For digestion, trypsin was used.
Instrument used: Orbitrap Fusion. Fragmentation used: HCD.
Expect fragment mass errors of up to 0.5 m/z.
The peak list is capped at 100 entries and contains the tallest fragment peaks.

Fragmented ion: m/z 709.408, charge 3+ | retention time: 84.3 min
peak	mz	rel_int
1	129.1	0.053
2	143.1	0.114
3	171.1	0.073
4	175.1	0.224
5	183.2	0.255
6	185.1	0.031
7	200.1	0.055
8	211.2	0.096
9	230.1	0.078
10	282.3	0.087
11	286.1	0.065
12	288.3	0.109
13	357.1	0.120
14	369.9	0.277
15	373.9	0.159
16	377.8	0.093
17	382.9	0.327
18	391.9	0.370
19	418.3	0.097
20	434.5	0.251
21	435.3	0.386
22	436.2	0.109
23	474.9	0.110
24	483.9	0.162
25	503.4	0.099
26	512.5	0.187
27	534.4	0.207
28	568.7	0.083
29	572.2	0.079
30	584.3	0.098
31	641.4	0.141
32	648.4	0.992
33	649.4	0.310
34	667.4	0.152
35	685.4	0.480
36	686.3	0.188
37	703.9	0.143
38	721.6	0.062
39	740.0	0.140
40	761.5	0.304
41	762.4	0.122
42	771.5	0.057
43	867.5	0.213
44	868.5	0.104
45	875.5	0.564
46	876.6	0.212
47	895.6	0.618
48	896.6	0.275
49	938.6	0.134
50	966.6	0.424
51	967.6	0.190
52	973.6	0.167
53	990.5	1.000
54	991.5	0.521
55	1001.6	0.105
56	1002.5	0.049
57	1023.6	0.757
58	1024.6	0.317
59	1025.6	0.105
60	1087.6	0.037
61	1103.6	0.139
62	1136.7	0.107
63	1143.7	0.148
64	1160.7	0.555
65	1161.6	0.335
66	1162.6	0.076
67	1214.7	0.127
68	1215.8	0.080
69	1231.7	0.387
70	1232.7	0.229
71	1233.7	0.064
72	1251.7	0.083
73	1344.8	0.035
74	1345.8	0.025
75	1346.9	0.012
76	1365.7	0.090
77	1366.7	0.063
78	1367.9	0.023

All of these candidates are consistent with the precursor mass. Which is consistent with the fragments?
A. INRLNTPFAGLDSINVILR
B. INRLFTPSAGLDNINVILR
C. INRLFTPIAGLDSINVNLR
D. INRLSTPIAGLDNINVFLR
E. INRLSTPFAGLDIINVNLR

Selected: D, INRLSTPIAGLDNINVFLR. Ion types: b and y; matched: 3 for A, 2 for B, 2 for C, 27 for D and 8 for E.

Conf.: 99%
Peak annotations: 175.1: y(1); 200.1: a(2); 211.2: b(2)-NH3; 288.3: y(2); 391.9: b(7)^2+; 418.3: y(3)-NH3; 435.3: y(3); 436.2: y(3) isotope; 474.9: b(9)-H2O^2+; 483.9: b(9)^2+; 503.4: b(10)-H2O^2+; 512.5: b(10)^2+; 534.4: y(4); 584.3: b(5); 648.4: y(5); 649.4: y(5) isotope; 667.4: b(6)-H2O; 685.4: b(6); 686.3: b(6) isotope; 721.6: y(13)^2+; 740.0: b(14)^2+; 761.5: y(6); 762.4: y(6) isotope; 867.5: a(8); 875.5: y(7); 876.6: y(7) isotope; 895.6: b(8); 896.6: b(8) isotope; 966.6: b(9); 967.6: b(9) isotope; 973.6: y(8)-NH3; 990.5: y(8); 991.5: y(8) isotope; 1023.6: b(10); 1024.6: b(10) isotope; 1103.6: y(9); 1136.7: b(11); 1143.7: y(10)-NH3; 1160.7: y(10); 1161.6: y(10) isotope; 1214.7: y(11)-NH3; 1215.8: y(11)-NH3 isotope; 1231.7: y(11); 1232.7: y(11) isotope; 1251.7: b(12); 1344.8: y(12); 1345.8: y(12) isotope; 1365.7: b(13); 1366.7: b(13) isotope